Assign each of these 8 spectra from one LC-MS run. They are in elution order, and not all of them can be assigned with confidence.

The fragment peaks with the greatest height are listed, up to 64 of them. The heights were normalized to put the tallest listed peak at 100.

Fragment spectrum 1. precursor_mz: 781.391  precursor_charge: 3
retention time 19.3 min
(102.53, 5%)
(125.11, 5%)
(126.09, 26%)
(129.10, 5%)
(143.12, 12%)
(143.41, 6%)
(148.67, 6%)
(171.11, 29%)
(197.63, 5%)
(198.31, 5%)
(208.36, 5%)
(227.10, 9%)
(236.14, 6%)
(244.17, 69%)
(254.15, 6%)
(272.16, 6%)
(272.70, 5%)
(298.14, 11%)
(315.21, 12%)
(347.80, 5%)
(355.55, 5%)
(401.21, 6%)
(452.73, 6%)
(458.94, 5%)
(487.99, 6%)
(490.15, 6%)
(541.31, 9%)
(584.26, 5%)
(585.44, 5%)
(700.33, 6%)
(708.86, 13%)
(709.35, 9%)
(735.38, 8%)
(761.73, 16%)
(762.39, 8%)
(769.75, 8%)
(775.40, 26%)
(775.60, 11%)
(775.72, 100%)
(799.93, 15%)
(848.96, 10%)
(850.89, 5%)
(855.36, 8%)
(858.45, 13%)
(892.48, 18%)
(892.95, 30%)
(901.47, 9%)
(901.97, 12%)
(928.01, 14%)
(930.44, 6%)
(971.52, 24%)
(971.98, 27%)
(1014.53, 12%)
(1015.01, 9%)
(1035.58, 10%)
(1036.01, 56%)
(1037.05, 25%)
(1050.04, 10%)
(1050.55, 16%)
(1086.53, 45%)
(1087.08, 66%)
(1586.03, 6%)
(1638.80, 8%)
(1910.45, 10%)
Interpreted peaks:
244.17  y2
315.21  y3
735.38  y14^2+
1036.01  y20^2+
1086.53  y21^2+
171.11  b1
272.16  b2
401.21  b3
930.44  b9
129.10  y1-H2O
254.15  b2-H2O
700.33  b13-NH3^2+
143.12  a1
775.40  parent-H2O^3+
775.72  parent-NH3^3+
227.10  PE internal
298.14  PEA internal
Putative peptide: (ac)-KTESASVQGRNTDVAQSPEAPK
Estimated confidence: 90%
Alternative assignments: none
Bond coverage: 7 of 21
Taxon: Homo sapiens

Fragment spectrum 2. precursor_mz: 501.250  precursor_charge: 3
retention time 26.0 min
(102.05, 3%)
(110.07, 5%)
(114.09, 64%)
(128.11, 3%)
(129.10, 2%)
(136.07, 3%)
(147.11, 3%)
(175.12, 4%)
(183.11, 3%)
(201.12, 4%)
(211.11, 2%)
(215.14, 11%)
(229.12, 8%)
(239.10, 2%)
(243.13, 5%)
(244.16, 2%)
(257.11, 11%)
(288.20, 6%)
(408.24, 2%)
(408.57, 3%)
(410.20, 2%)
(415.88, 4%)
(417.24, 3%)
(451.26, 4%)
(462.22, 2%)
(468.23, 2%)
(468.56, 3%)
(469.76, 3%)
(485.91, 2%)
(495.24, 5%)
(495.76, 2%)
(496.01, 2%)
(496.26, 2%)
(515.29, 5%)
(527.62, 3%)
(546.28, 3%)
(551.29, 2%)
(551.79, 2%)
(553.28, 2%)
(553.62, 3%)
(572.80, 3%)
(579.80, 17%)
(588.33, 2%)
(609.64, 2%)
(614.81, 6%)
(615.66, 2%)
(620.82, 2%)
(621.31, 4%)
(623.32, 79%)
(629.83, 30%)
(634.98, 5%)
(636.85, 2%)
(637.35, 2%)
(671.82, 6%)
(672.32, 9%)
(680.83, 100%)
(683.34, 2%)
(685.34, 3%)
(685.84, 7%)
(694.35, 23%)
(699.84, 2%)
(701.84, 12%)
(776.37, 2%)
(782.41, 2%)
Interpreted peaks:
175.12  y1
288.20  y2
417.24  y3
546.28  y4
683.34  y5
782.41  y6
469.76  y7^2+
551.29  y8^2+
579.80  y9^2+
623.32  y10^2+
415.88  y10^3+
680.83  y11^2+
257.11  b2
410.20  b7^2+
614.81  y10-NH3^2+
671.82  y11-H2O^2+
672.32  y11-NH3^2+
239.10  b2-H2O
114.09  a1
229.12  a2
495.24  parent-H2O^3+
215.14  EL-CO internal
243.13  EL internal
102.05  Imm-E
110.07  Imm-H
136.07  Imm-Y
551.79  y8^2+ 13C
Putative peptide: (ac)-VDSGYRVHEELR
Estimated confidence: 99%
Alternative assignments: none
Bond coverage: 11 of 11
Taxon: Homo sapiens

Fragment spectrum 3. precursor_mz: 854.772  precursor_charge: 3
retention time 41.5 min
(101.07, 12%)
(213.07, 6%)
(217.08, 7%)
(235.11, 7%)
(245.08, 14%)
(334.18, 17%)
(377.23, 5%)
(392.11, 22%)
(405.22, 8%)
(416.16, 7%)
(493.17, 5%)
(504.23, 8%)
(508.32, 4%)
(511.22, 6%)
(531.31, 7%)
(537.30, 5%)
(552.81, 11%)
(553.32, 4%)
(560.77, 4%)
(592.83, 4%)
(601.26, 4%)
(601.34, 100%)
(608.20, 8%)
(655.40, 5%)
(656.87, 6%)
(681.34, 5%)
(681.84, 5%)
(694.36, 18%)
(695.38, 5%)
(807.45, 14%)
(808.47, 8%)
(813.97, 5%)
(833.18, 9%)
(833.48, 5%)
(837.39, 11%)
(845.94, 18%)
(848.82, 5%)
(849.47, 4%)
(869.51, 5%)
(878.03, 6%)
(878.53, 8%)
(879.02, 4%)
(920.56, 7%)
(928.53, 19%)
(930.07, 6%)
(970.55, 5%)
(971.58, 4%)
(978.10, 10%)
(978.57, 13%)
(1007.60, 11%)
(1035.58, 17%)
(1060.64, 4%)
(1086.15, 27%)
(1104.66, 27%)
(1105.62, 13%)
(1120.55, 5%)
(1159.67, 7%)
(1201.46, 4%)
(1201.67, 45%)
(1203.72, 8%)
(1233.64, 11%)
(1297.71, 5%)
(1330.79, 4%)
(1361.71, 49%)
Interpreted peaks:
694.36  y6
807.45  y7
552.81  y10^2+
1201.67  y11
601.34  y11^2+
928.53  y17^2+
1035.58  y19^2+
245.08  b2
392.11  b3
493.17  b4
511.22  b9^2+
592.83  y11-NH3^2+
217.08  a2
334.18  LYG internal
101.07  Imm-Q
Putative peptide: DEM(ox)TDVTGRVLQPPSILYGGRNK
Estimated confidence: 90%
Alternative assignments: none
Bond coverage: 9 of 22
Taxon: Homo sapiens

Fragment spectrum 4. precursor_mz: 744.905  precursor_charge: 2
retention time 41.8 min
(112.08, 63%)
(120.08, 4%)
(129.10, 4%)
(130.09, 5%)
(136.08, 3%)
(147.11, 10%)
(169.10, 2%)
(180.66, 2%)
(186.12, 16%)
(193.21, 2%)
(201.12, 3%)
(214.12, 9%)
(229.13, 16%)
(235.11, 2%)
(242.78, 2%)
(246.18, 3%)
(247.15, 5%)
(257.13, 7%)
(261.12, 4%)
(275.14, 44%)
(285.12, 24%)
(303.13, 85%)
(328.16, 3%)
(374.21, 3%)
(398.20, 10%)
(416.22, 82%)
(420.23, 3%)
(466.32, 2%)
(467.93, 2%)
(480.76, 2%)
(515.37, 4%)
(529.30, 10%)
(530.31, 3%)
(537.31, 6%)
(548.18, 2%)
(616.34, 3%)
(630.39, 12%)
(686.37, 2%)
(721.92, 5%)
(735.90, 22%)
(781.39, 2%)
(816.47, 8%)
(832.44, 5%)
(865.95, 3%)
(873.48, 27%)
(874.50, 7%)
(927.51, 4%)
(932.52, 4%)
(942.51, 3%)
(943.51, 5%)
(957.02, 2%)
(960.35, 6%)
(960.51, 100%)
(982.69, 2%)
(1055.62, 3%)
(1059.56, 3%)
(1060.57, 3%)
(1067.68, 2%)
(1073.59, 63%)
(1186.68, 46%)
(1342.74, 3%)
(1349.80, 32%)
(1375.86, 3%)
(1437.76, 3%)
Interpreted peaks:
147.11  y1
246.18  y2
630.39  y5
873.48  y8
960.51  y9
480.76  y9^2+
1073.59  y10
1186.68  y11
303.13  b2
416.22  b3
529.30  b4
129.10  y1-H2O
130.09  y1-NH3
285.12  b2-H2O
398.20  b3-H2O
112.08  a1
275.14  a2
735.90  parent-H2O^2+
201.12  IS internal
136.08  Imm-Y
Putative peptide: (ac)-PYLISGADDRLVK
Estimated confidence: 99%
Alternative assignments: none
Bond coverage: 7 of 12
Taxon: Homo sapiens

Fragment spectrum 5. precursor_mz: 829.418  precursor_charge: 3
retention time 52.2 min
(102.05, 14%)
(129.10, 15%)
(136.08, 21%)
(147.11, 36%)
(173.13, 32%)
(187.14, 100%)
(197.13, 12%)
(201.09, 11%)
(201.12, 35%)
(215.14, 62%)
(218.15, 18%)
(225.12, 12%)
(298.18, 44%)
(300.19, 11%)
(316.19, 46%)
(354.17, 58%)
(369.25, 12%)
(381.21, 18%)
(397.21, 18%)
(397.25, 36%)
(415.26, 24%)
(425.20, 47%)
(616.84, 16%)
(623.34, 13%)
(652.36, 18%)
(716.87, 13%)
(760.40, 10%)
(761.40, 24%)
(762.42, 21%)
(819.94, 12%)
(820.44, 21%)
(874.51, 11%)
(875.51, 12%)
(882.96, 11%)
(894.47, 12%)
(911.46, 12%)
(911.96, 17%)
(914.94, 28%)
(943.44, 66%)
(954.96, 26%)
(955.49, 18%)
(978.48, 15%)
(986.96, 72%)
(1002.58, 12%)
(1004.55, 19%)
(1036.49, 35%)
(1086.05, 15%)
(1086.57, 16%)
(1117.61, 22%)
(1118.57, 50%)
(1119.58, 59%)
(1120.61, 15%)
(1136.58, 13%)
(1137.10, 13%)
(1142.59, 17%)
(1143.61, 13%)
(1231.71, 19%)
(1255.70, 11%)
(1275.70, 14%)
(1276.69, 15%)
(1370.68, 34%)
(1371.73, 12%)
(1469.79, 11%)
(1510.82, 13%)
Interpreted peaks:
147.11  y1
397.21  y3
1370.68  y11
914.94  y15^2+
943.44  y16^2+
986.96  y17^2+
1036.49  y18^2+
215.14  b2
316.19  b3
415.26  b4
129.10  y1-H2O
954.96  y17-CH4SO^2+
197.13  b2-H2O
298.18  b3-H2O
397.25  b4-H2O
187.14  a2
173.13  TV-CO internal
201.12  TV internal
300.19  TVV internal
136.08  Imm-Y
Putative peptide: TLTVVSGPDM(ox)VDLTFHNFVSYK
Estimated confidence: 90%
Alternative assignments: none
Bond coverage: 9 of 21
Taxon: Homo sapiens

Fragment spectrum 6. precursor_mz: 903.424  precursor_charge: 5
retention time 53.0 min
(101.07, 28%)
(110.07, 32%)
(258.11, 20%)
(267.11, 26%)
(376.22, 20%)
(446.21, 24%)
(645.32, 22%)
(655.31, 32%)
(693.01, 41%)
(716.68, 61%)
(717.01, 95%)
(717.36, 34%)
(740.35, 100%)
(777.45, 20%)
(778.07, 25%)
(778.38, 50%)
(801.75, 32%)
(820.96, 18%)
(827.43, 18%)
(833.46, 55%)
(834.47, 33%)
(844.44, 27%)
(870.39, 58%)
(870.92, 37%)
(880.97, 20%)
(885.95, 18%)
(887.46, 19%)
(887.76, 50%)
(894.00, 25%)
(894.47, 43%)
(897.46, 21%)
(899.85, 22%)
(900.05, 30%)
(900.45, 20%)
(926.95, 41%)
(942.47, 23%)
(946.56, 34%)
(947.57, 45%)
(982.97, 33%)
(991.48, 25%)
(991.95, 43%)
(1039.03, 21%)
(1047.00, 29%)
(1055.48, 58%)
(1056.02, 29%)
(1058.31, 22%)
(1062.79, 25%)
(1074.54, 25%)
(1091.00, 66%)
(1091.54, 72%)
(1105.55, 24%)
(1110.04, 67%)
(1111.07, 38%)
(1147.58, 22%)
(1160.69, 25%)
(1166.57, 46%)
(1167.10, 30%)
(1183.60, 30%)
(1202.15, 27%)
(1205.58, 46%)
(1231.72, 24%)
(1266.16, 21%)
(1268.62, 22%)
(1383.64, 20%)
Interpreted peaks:
870.39  y14^2+
1055.48  y17^2+
1091.00  y18^2+
267.11  b2
446.21  b12^3+
655.31  b17^3+
693.01  b18^3+
716.68  b19^3+
1110.04  b20^2+
740.35  b20^3+
1166.57  b21^2+
101.07  Imm-Q
110.07  Imm-H
717.01  b19^3+ 13C
Putative peptide: HEAFESDLAAHQDRVEQIAAIAQELNELDYYDSHNVNTR as its M+1 isotope
Estimated confidence: 45%
Alternative assignments: something else (55%)

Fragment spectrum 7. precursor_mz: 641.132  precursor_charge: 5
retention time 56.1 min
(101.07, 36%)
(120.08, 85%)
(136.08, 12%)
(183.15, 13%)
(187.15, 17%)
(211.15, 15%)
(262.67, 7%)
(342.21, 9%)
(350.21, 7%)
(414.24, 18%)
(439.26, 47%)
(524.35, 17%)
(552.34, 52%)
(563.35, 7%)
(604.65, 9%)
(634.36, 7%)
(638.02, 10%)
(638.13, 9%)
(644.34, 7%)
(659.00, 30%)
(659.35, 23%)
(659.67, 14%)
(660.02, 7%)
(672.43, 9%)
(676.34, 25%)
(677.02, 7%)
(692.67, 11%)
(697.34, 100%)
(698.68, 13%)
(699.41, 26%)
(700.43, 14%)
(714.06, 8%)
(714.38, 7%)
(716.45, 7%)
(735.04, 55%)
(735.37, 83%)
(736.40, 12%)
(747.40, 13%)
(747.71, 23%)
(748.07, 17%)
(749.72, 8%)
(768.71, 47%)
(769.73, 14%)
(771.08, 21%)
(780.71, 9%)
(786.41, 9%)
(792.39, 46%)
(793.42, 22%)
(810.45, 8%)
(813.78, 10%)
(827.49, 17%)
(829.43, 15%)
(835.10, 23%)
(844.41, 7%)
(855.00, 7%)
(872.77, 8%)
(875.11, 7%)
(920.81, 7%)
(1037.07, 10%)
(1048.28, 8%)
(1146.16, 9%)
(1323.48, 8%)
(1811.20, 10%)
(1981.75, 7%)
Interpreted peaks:
604.65  y14^3+
659.00  y15^3+
697.34  y16^3+
735.04  y17^3+
768.71  y18^3+
792.39  y19^3+
211.15  b2
439.26  b4
552.34  b5
699.41  b6
414.24  y3-H2O
714.38  y11-NH3^2+
810.45  b7-NH3
183.15  a2
524.35  a5
342.21  LLD internal
101.07  Imm-Q
120.08  Imm-F
136.08  Imm-Y
735.37  y17^3+ 13C
Putative peptide: PLLDLFQATLDYGM(ox)YSREEELLRERK
Estimated confidence: 90%
Alternative assignments: none
Bond coverage: 10 of 25
Taxon: Homo sapiens

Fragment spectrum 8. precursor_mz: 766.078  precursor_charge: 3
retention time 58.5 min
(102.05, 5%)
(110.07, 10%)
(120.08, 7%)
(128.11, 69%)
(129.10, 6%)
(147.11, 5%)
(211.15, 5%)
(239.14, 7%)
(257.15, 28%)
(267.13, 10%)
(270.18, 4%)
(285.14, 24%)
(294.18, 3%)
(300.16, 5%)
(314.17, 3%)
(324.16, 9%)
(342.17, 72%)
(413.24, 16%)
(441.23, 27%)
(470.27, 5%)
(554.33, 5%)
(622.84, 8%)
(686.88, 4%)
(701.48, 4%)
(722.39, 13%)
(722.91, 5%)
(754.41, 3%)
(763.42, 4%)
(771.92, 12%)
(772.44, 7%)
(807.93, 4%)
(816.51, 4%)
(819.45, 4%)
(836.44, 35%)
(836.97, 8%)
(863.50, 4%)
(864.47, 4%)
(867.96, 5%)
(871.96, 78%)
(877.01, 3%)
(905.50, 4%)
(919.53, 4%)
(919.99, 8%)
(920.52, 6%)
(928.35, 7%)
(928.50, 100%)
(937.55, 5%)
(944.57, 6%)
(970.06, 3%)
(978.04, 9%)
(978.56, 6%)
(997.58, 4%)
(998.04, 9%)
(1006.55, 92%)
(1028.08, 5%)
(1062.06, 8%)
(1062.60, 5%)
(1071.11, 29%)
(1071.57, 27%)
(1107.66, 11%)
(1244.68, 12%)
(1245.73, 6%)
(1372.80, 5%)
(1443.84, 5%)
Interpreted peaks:
147.11  y1
1244.68  y10
622.84  y10^2+
722.39  y12^2+
771.92  y13^2+
836.44  y14^2+
871.96  y15^2+
928.50  y16^2+
978.04  y17^2+
1006.55  y18^2+
285.14  b2
342.17  b3
441.23  b4
754.41  b7
129.10  y1-H2O
763.42  y13-NH3^2+
919.99  y16-NH3^2+
998.04  y18-NH3^2+
1062.06  y19-H2O^2+
267.13  b2-H2O
324.16  b3-H2O
128.11  a1
257.15  a2
314.17  a3
413.24  a4
270.18  GVL internal
300.16  AEV internal
102.05  Imm-E
110.07  Imm-H
Putative peptide: (ac)-LEGVLAEVAQHYQDTLIRAK
Estimated confidence: 99%
Alternative assignments: none
Bond coverage: 9 of 19
Taxon: Homo sapiens

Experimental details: The sample under study is from Homo sapiens. Digestion enzyme: trypsin. Fragmentation by HCD.